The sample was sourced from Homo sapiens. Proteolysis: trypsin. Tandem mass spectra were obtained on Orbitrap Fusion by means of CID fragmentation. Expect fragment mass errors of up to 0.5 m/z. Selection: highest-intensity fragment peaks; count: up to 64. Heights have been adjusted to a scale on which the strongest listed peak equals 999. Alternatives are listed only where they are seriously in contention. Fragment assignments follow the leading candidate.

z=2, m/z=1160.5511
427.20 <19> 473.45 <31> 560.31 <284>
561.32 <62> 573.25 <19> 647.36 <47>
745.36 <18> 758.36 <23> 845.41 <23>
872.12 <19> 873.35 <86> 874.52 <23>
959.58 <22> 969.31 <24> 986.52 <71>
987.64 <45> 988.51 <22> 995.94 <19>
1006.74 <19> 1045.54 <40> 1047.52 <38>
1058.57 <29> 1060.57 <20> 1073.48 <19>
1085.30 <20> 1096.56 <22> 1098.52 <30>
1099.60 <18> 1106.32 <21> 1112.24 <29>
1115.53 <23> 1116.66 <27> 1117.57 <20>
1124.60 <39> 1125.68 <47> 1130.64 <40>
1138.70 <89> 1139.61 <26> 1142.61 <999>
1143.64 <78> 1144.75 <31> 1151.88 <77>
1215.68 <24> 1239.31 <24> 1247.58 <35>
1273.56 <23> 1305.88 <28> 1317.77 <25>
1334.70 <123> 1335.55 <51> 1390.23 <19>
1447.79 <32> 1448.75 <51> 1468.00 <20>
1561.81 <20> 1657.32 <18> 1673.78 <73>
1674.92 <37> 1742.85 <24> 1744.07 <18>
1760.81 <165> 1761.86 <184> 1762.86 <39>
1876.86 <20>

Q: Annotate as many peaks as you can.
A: 573.25 is y5; 1047.52 is y9; 1247.58 is y11 +SL; 1334.70 is y12 +S; 1447.79 is y13 +I; 1673.78 is y15 +PE; 1760.81 is y16 +S; 560.31 is b3 +[TMT6plex]-SQD; 647.36 is b4 +S; 873.35 is b6 +PE; 986.52 is b7 +I; 1273.56 is b10 +SSL; 1561.81 is b12 +C[Carbamidomethyl]Q; 1876.86 is b15 +GEE; 1742.85 is y16-H2O; 1142.61 is b9-H2O; 845.41 is a6; 1045.54 is a8; 561.32 is b3 13C; 874.52 is b6 13C; 987.64 is b7 13C; 1335.55 is y12 13C; 1674.92 is y15 13C; 1761.86 is y16 13C

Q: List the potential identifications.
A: [TMT6plex]-SQDSPEISSLC[Carbamidomethyl]QGEEATPR
Certainty: very high, 99%

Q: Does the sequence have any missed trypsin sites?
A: No missed cleavages.